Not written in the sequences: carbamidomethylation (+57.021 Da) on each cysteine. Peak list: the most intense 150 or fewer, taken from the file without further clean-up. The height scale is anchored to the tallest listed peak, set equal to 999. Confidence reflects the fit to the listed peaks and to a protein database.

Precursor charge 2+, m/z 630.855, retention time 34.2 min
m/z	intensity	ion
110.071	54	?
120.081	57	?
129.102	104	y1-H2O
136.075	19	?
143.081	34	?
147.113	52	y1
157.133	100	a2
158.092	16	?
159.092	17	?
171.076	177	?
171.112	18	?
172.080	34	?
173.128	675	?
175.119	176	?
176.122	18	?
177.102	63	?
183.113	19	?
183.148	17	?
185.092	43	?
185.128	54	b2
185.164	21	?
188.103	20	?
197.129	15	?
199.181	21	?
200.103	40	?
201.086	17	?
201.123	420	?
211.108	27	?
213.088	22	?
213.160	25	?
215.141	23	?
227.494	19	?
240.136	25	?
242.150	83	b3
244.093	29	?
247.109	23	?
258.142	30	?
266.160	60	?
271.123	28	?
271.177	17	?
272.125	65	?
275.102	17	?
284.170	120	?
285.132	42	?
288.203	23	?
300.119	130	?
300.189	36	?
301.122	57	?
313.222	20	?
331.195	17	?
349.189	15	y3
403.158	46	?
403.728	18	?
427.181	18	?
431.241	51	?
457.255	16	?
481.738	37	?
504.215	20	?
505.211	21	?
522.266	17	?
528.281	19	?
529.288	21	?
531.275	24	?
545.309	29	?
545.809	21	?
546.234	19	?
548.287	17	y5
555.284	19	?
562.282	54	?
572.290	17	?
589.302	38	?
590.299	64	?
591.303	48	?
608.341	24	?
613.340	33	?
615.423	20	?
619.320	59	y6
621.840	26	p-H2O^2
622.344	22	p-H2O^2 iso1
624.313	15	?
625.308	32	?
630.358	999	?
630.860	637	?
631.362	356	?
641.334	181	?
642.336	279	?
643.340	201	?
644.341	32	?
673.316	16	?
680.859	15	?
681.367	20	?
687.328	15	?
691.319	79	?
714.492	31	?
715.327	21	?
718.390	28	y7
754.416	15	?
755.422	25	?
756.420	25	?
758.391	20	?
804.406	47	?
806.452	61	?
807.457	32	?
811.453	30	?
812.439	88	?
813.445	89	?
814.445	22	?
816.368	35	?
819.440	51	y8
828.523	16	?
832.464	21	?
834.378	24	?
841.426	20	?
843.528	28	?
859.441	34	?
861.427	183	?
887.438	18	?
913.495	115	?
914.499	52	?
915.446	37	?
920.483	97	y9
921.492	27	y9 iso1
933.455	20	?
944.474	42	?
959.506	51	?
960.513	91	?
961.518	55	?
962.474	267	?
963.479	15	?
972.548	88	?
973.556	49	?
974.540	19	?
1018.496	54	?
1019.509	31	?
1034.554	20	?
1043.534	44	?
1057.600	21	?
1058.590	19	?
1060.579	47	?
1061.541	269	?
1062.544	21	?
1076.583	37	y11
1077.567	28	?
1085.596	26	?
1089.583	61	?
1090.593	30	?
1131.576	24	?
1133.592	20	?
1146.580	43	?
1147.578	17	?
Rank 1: ALGVTTVAAQAMK
Estimated confidence: highly likely, 90%
Also possible: nothing close
PTMs: none
Chemical formula: C54H97N15O17S
Calculated mass: 1259.6908 Da
Cleavages seen: 9 of 12
Source protein: L-serine dehydratase/L-threonine deaminase (SDS, Q0VCW4)
Order not fixed by the main ion series: A1-L2, A9-Q10, A11-M12
Probable co-eluting peptide: TVVTGIEMFHK/2 at m/z 631.33, with b2 201.123, y2 284.170, b3 300.189, y3 431.241, y4 562.282, y5 691.319, y6 804.406, y7 861.427, y8 962.474, y9 1061.541

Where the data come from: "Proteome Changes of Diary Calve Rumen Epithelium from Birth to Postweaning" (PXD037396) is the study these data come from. Sample species: Bos taurus. Sample conditions: strain: Holstein; material: rumen epithelium. Digestion: trypsin. Spectra from Q Exactive HF, fragmentation method HCD.